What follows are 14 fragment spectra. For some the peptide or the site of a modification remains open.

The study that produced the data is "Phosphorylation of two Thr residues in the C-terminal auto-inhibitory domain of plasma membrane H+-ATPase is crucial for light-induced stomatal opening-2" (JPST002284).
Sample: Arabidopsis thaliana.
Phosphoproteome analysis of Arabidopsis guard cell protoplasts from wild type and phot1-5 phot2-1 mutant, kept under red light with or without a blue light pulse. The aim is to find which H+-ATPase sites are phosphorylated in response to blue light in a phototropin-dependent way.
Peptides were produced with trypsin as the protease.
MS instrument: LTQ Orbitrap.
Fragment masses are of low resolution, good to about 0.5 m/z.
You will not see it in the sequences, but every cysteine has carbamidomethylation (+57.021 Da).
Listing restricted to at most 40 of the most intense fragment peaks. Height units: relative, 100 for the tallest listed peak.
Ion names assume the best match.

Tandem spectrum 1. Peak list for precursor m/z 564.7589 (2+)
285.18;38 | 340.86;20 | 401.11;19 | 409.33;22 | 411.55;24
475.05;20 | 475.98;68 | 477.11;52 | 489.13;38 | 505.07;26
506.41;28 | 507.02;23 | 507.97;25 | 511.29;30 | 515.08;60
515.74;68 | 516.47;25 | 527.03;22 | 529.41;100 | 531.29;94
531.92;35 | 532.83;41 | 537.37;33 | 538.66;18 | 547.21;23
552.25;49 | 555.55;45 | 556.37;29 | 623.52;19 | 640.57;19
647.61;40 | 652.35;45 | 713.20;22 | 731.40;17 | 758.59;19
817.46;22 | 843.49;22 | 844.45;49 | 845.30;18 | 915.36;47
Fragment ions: 489.13 = y(3); 731.40 = y(5); 844.45 = y(6); 915.36 = y(7); 507.97 = y(8)++; 285.18 = b(3); 640.57 = b(6); 713.20 = y(5)-H2O; 817.46 = y(7)-H3PO4; 409.33 = y(7)-H3PO4++; 515.74 = precursor-H3PO4++; 555.55 = precursor-H2O++; 845.30 = y(6) iso1
Proposed peptide: NVAIELS(ph)M(ox)R (99%)

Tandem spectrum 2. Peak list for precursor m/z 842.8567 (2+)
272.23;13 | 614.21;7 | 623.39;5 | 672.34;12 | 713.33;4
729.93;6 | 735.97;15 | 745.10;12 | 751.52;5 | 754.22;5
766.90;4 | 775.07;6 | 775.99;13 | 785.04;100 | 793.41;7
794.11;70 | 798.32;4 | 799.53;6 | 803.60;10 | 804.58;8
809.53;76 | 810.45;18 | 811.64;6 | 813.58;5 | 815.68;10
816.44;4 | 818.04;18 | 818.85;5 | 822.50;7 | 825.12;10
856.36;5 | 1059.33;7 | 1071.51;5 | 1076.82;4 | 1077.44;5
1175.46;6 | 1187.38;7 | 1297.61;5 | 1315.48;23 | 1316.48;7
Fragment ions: 272.23 = y(2); 1059.33 = y(9); 1187.38 = y(11); 672.34 = y(13)++; 729.93 = y(14)++; 713.33 = b(8); 1175.46 = b(12); 623.39 = y(13)-H3PO4++; 1077.44 = b(12)-H3PO4; 1315.48 = b(14)-H3PO4; 794.11 = precursor-H3PO4++; 1316.48 = b(14)-H3PO4 iso1
Proposed peptide: LLDGVGASSS(ph)AHGT(ph)PR (35%); or LLDGVGASS(ph)SAHGT(ph)PR (30%); or LLDGVGAS(ph)SSAHGT(ph)PR (25%)

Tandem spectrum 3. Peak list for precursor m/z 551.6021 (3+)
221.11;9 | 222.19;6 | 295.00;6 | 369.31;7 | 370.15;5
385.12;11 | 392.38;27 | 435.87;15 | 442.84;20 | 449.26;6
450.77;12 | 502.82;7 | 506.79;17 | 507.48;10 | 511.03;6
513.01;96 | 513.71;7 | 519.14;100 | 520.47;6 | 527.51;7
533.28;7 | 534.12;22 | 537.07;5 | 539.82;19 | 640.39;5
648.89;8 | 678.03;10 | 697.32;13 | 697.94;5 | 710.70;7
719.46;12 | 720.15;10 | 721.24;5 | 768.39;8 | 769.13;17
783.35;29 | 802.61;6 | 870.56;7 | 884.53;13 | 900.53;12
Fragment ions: 783.35 = y(6); 392.38 = y(6)++; 884.53 = y(7); 442.84 = y(7)++; 507.48 = y(8)++; 678.03 = y(11)++; 527.51 = b(5); 640.39 = b(6); 385.12 = b(7)++; 870.56 = b(8); 435.87 = b(8)++; 768.39 = b(13)++; 513.01 = b(13)+++; 295.00 = y(5)-H3PO4++; 697.32 = y(12)-H2O++; 719.46 = b(13)-H3PO4++; 519.14 = precursor-H3PO4+++
Proposed peptide: LKGLDIETPS(ph)HYTV (45%); or LKGLDIETPSHYT(ph)V (40%); or LKGLDIETPSHY(ph)TV (10%)

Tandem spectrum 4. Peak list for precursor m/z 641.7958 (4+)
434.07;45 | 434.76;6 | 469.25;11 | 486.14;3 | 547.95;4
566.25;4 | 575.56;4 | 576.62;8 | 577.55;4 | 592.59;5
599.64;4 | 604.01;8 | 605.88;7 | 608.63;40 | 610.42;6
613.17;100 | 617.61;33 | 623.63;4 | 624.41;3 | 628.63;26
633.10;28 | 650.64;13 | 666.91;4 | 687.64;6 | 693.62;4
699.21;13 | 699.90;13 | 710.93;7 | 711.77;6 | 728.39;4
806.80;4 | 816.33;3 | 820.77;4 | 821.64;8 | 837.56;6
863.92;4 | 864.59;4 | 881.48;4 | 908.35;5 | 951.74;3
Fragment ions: 650.64 = y(13)++; 434.07 = y(13)+++; 469.25 = b(4); 837.56 = b(8); 633.10 = b(13)-H3PO4++; 617.61 = precursor-H3PO4++++
Proposed peptide: KPQDPPSSSSSS(ph)PPRKPSGDGSSSK (45%); or KPQDPPSSSSS(ph)SPPRKPSGDGSSSK (20%); or KPQDPPSSSS(ph)SSPPRKPSGDGSSSK (5%); or other (30%)

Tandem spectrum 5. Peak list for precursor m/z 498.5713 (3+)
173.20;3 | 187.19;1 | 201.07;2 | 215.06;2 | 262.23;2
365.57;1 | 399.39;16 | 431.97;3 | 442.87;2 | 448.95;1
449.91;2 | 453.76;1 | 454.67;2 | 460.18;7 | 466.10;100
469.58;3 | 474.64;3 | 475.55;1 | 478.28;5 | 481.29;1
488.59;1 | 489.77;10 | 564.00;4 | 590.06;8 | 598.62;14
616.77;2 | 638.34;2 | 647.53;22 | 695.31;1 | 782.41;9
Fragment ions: 262.23 = y(2); 442.87 = y(7)++; 564.00 = y(9)++; 647.53 = y(10)++; 431.97 = y(10)+++; 469.58 = y(11)+++; 598.62 = y(10)-H3PO4++; 399.39 = y(10)-H3PO4+++; 173.20 = a(2); 466.10 = precursor-H3PO4+++
Proposed peptide: SLS(ph)LEHEKVESR (98%)

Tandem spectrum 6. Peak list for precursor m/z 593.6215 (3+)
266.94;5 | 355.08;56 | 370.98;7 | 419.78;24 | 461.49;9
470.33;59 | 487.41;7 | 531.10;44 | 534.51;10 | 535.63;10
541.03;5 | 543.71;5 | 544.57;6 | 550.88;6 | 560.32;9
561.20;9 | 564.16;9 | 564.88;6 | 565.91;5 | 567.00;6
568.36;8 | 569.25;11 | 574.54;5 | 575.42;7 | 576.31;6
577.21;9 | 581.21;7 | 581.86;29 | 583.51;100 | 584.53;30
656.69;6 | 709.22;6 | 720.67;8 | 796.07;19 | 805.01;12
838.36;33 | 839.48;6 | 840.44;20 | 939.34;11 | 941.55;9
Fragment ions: 487.41 = y(4); 838.36 = y(7); 419.78 = y(7)++; 939.34 = y(8); 470.33 = y(8)++; 535.63 = y(9)++; 805.01 = y(14)++; 941.55 = b(9); 583.51 = y(10)-H2O++; 796.07 = y(14)-H2O++; 568.36 = a(6); 840.44 = b(8) or y(15)++; 561.20 = precursor-H3PO4+++; 839.48 = y(7) iso1
Proposed peptide: VAPTQVLMTPSS(ph)PQSR (70%); or VAPTQVLMTPS(ph)SPQSR (25%)

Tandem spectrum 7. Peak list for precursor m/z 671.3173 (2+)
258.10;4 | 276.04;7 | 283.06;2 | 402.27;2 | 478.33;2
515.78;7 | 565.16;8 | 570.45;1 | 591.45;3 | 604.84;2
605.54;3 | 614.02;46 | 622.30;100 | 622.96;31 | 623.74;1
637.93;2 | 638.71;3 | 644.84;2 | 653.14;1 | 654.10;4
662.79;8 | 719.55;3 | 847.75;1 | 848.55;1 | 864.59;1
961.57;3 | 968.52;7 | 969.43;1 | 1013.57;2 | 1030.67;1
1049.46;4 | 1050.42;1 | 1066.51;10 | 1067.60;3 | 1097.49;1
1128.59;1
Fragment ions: 276.04 = y(2); 478.33 = y(4); 591.45 = y(5); 719.55 = y(6); 961.57 = y(8); 614.02 = y(10)++; 1066.51 = b(9); 258.10 = y(2)-H2O; 1030.67 = y(9)-H3PO4; 515.78 = y(9)-H3PO4++; 283.06 = b(3)-H3PO4; 968.52 = b(9)-H3PO4; 1049.46 = b(9)-NH3; 1097.49 = b(10)-H3PO4; 565.16 = y(9)++ or y(10)-H3PO4++; 622.30 = precursor-H3PO4++; 969.43 = b(9)-H3PO4 iso1; 1050.42 = b(9)-NH3 iso1; 1067.60 = b(9) iso1
Proposed peptide: NVS(ph)LEKLSDEK (99%)

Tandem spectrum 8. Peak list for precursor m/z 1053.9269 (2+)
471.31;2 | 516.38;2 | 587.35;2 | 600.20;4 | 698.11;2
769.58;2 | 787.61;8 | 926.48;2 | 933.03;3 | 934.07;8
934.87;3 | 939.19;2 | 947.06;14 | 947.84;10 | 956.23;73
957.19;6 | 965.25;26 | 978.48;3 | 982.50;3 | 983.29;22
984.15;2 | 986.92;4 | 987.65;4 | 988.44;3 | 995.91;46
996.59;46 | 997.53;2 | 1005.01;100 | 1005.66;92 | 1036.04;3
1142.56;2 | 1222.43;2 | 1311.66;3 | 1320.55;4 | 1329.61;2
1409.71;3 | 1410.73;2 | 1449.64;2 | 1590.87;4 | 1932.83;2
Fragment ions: 516.38 = y(5); 587.35 = y(6); 787.61 = y(8); 1409.71 = y(13); 698.11 = b(6); 1320.55 = b(11); 1449.64 = b(12); 1932.83 = b(18); 769.58 = y(8)-H2O; 1311.66 = y(13)-H3PO4; 933.03 = y(17)-H3PO4++; 471.31 = b(5)-H3PO4; 978.48 = b(9)-H3PO4; 1222.43 = b(11)-H3PO4; 1005.01 = precursor-H3PO4++; 1410.73 = y(13) iso1
Proposed peptide: SGRTS(ph)EPNS(ph)EDEAAGVGKR (45%); or S(ph)GRTSEPNS(ph)EDEAAGVGKR (35%); or SGRT(ph)SEPNS(ph)EDEAAGVGKR (15%)

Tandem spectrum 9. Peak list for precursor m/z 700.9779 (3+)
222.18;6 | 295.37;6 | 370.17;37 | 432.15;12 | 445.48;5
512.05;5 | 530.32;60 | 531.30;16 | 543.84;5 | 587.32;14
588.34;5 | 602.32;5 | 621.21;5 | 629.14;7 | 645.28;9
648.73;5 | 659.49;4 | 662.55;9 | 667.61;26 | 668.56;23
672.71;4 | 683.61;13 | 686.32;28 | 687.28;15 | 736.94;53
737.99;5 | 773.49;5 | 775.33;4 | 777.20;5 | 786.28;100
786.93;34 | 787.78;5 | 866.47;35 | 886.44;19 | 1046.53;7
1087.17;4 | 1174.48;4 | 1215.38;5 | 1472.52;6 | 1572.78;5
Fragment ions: 370.17 = y(3); 530.32 = y(4); 629.14 = y(5); 1215.38 = y(11); 587.32 = b(5); 686.32 = b(6); 773.49 = b(7); 543.84 = b(10)++; 1472.52 = b(14); 736.94 = b(14)++; 786.28 = b(15)++; 866.47 = b(16)++; 432.15 = y(4)-H3PO4; 512.05 = y(4)-H2O; 602.32 = y(6)-H3PO4; 1046.53 = y(10)-H3PO4; 886.44 = b(8) or y(8); 531.30 = y(4) iso1; 588.34 = b(5) iso1; 687.28 = b(6) iso1
Proposed peptide: VQPYVVSLAEEDAAVCPS(ph)S (55%); or VQPYVVSLAEEDAAVCPSS(ph) (45%)

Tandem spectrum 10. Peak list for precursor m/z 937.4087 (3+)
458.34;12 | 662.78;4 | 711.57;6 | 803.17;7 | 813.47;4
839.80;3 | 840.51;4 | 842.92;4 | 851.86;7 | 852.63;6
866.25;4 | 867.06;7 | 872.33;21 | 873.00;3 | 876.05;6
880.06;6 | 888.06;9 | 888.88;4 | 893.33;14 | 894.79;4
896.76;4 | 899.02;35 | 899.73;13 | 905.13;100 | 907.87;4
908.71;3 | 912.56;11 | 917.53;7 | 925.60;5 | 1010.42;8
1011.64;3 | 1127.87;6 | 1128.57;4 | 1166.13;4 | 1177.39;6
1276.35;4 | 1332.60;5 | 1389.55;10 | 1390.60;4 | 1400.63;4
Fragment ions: 458.34 = y(4); 711.57 = y(13)++; 899.02 = y(25)+++; 840.51 = b(8); 1276.35 = b(12); 1389.55 = b(13); 893.33 = y(25)-H2O+++; 1010.42 = b(10)-H3PO4; 1127.87 = b(22)-H3PO4++; 905.13 = precursor-H3PO4+++; 1390.60 = b(13) iso1
Proposed peptide: DAACEGHVTS(ph)PAIANGSLS(ph)PEKPVDK (40%); or DAACEGHVTS(ph)PAIANGS(ph)LSPEKPVDK (35%); or DAACEGHVT(ph)SPAIANGSLS(ph)PEKPVDK (5%); or other (20%)

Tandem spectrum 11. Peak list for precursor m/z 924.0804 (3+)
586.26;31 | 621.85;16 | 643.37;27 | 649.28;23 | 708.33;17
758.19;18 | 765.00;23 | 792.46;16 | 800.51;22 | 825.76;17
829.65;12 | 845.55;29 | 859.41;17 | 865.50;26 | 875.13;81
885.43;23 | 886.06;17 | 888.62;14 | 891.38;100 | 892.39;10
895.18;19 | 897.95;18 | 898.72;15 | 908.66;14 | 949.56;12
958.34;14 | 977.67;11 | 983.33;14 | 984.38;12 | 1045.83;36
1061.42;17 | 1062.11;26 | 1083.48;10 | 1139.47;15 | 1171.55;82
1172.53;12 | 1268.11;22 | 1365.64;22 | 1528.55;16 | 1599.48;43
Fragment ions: 649.28 = y(5); 1171.55 = y(10); 586.26 = y(10)++; 621.85 = y(11)++; 1365.64 = b(14); 1528.55 = b(15); 765.00 = b(15)++; 1599.48 = b(16); 800.51 = b(16)++; 1061.42 = b(21)++; 792.46 = y(7)-H3PO4; 897.95 = y(17)-H3PO4++; 891.38 = precursor-H3PO4+++; 1172.53 = y(10) iso1
Proposed peptide: TSGMPSETSDVDSAYAPSPQLPLS(ph)PR (60%); or other (40%)

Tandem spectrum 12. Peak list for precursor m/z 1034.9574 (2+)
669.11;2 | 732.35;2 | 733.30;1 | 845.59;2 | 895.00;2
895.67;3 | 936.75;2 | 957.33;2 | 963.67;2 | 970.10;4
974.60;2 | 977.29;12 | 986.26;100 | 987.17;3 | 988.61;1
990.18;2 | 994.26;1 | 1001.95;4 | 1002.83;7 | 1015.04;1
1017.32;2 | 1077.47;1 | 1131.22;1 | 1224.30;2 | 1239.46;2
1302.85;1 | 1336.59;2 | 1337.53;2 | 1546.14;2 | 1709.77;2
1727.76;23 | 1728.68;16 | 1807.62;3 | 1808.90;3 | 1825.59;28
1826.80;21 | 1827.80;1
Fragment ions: 732.35 = y(8); 895.00 = y(19)++; 1224.30 = b(12); 1337.53 = b(13); 1825.59 = b(19); 957.33 = y(10)-NH3; 669.11 = b(8)-H3PO4; 1239.46 = b(13)-H3PO4; 1727.76 = b(19)-H3PO4; 1807.62 = b(19)-H2O; 1808.90 = b(19)-NH3; 986.26 = precursor-H3PO4++; 1728.68 = b(19)-H3PO4 iso1
Proposed peptide: (ac)-AS(ph)GGGEADKSLEIGSGTADPK (75%); or (ac)-ASGGGEADKS(ph)LEIGSGTADPK (15%)

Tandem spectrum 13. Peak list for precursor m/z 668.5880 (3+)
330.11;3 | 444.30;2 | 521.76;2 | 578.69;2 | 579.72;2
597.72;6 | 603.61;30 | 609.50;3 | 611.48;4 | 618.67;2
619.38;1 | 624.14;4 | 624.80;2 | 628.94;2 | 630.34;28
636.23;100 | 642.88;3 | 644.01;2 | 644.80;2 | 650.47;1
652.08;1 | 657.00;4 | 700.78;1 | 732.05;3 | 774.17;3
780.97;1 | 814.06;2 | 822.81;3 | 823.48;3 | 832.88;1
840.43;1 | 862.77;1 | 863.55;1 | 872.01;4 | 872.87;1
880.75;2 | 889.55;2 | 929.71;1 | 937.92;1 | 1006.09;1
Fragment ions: 521.76 = y(8)++; 611.48 = y(14)+++; 444.30 = b(4); 872.01 = b(14)++; 732.05 = y(12)-H3PO4++; 822.81 = b(14)-H3PO4++; 636.23 = precursor-H3PO4+++
Proposed peptide: GDRDHS(ph)VDRS(ph)DLNDDK (99%)

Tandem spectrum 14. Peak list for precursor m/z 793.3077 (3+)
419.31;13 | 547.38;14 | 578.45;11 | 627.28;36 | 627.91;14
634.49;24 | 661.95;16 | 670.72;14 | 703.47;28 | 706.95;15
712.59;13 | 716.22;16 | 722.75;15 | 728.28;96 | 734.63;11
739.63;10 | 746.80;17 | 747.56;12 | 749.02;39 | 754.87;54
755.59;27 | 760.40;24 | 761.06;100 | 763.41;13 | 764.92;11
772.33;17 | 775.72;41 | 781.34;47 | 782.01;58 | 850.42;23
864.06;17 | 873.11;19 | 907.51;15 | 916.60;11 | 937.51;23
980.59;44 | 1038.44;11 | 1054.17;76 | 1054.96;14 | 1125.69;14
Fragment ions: 419.31 = y(3); 547.38 = y(5); 634.49 = y(6); 763.41 = y(7); 850.42 = y(8); 937.51 = y(9); 1038.44 = y(10); 1125.69 = y(11); 627.91 = y(12)++; 775.72 = y(14)++; 627.28 = b(9)++; 670.72 = b(10)++; 764.92 = b(12)++; 873.11 = b(14)++; 916.60 = b(15)++; 980.59 = b(17)++; 1054.17 = b(18)++; 578.45 = b(9)-H3PO4++; 661.95 = b(10)-H2O++; 716.22 = b(12)-H3PO4++; 864.06 = b(14)-H2O++; 907.51 = b(15)-H2O++; 761.06 = precursor-H3PO4+++
Proposed peptide: NM(ox)S(ph)RRSS(ph)EESTSSESGAFPR (30%); or NM(ox)SRRS(ph)S(ph)EESTSSESGAFPR (30%); or NM(ox)S(ph)RRS(ph)SEESTSSESGAFPR (30%)